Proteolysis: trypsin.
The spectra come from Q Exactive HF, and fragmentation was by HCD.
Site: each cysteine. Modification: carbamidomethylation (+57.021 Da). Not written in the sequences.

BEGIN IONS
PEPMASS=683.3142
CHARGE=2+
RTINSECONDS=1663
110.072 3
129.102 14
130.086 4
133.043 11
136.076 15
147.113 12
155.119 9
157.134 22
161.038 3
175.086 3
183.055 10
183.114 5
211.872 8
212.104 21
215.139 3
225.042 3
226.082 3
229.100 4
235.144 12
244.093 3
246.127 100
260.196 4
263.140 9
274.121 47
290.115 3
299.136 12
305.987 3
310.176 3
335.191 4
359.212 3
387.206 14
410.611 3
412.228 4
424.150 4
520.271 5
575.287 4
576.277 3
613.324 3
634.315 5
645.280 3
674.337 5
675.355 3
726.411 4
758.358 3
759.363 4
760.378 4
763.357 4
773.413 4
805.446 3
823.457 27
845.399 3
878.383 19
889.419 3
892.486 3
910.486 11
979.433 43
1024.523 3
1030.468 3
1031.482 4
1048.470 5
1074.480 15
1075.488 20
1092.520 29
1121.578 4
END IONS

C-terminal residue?
The residue is lysine (K).

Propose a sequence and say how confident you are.
CLITDENGQTSK
Confidence: 90%

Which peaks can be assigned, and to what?
129.102 = y1-H2O, 130.086 = y1-NH3, 133.043 = a1, 147.113 = y1, 215.139 = internal IT, 226.082 = internal EN-H2O, 244.093 = internal EN, 246.127 = a2, 274.121 = b2, 335.191 = y3, 359.212 = a3, 387.206 = b3, 520.271 = y5, 634.315 = y6, 763.357 = y7, 878.383 = y8, 979.433 = y9, 1075.488 = y10-NH3, 1092.520 = y10

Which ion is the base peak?
The ion at m/z 246.127 is a2, corresponding to the first 2 residues (CL), charge 1+, minus CO.

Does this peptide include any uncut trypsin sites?
No.

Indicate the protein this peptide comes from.
Glutamate synthase (aspB1, Q18C58), residues 413 to 424.

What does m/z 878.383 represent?
m/z 878.383 corresponds to y8, i.e. the last 8 residues (DENGQTSK), charge 1+.